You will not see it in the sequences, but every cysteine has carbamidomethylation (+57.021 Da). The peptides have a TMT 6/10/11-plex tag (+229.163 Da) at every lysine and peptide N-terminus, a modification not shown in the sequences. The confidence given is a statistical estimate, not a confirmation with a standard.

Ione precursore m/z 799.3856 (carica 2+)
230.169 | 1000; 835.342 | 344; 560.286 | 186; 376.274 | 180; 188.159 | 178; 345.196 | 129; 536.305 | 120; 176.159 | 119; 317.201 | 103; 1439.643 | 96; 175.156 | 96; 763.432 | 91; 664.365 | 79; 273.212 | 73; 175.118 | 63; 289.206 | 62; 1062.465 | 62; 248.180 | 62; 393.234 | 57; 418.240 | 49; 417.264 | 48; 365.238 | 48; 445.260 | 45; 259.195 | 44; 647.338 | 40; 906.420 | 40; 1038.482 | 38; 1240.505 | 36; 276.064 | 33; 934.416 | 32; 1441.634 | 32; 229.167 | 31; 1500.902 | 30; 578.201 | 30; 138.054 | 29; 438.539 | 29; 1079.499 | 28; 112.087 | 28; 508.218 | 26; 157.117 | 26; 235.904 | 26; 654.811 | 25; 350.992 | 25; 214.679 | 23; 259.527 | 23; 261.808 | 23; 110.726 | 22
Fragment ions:
230.17	tag ion
835.34	b(5)+
560.29	b(3)+
376.27	y(1)+
536.31	y(2)+
317.20	b(1)+
763.43	y(4)+
664.37	y(3)+
289.21	a(1)+
1062.47	b(7)+
417.26	a(2)+
445.26	b(2)+
647.34	y(3)-NH3+
906.42	a(6)+
1038.48	y(6)+
934.42	b(6)+
Sequence: SQDCDVQCK
P(correct): 99%
PTMs: only the fixed ones; Formula: C58[13C]8H110N16[15N]2O23S2; Calculated mass: 1596.7642 Da; Error: -4.7 ppm; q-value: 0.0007; Protein match: ATPase family AAA domain-containing protein 5 (ATAD5, Q96QE3); Precursor neutral mass: 1596.757 Da

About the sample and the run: The sample derives from Homo sapiens. Experimental condition: strain: KKU-213; material: biliary tract cancer cells; extract: whole proteome. Proteins were digested with trypsin. Instrument = Q Exactive.